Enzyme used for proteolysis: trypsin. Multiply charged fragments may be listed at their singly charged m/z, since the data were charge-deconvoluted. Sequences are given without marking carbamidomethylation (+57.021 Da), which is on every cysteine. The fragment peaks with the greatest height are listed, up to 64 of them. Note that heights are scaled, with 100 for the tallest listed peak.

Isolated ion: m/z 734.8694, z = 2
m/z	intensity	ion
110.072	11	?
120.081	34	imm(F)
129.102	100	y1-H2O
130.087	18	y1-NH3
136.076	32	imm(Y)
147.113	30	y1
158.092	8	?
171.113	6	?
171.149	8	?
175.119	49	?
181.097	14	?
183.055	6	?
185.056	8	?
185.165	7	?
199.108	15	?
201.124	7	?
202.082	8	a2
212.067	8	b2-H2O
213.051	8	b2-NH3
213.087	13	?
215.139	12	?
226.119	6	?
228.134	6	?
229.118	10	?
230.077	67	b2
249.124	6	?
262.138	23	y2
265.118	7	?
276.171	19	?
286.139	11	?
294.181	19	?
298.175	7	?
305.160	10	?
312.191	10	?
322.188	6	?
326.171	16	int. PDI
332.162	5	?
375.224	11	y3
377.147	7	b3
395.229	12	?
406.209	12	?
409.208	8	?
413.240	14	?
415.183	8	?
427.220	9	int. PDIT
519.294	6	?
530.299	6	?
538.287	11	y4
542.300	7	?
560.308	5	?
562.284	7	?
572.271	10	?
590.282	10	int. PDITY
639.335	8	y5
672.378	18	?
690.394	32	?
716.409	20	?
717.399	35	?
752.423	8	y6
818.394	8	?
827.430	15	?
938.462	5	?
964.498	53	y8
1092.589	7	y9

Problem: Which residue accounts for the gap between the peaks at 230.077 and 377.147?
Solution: The difference is 147.070, which corresponds to phenylalanine (F), residue mass 147.068.

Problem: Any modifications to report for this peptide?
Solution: None to report.

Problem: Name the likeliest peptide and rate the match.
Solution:
* DNFKPDITYLDK (99%)

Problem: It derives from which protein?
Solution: chitin synthase (SFRICE_001416, A0A2H1VZM5, Spodoptera frugiperda), residues 434 to 445 (other genes whose proteins hold it: 1).

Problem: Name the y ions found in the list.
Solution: y1, y2, y3, y4, y5, y6, y8 and y9.

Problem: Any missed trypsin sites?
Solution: No, none.